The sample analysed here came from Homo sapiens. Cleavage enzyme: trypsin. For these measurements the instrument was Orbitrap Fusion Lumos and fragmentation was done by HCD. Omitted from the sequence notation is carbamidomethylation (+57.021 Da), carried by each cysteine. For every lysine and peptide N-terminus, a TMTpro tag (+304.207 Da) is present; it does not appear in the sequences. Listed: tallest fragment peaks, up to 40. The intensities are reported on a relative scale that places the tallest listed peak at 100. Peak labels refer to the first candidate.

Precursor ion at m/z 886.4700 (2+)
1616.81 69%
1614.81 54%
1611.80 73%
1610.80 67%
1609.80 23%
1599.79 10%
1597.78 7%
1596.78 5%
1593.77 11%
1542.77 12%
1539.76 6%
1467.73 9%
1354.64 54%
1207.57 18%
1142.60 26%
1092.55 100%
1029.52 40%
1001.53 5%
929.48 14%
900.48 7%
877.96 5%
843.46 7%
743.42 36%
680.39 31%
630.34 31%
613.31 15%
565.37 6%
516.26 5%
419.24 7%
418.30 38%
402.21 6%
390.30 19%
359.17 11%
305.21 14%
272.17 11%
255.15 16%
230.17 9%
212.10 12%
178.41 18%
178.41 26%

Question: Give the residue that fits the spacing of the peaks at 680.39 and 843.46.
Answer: Gap of 163.07 observed, consistent with residue mass 163.06 for tyrosine (Y).

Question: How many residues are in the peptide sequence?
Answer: 12 residues in total.

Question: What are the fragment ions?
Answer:
PN internal	212.10
y2-NH3	255.15
y2	272.17
tag ion	305.21
PNF internal	359.17
a1	390.30
y3-NH3	402.21
b1	418.30
y3	419.24
y4-NH3	516.26
b2	565.37
y5-NH3	613.31
y5	630.34
b3	680.39
y6	743.42
b4	843.46
prec-NH3++	877.96
b5	900.48
y8	929.48
a6	1001.53
b6	1029.52
y9	1092.55
b7	1142.60
y10	1207.57
y11	1354.64

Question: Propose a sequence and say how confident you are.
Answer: IFDYGEIPNFPR
How sure: 0.99
Not ruled out: none

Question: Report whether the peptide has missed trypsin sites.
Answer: There are none.

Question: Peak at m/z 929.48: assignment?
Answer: Ion: y8. m/z: 929.48. Corresponds to the last 8 residues (GEIPNFPR), charge 1+.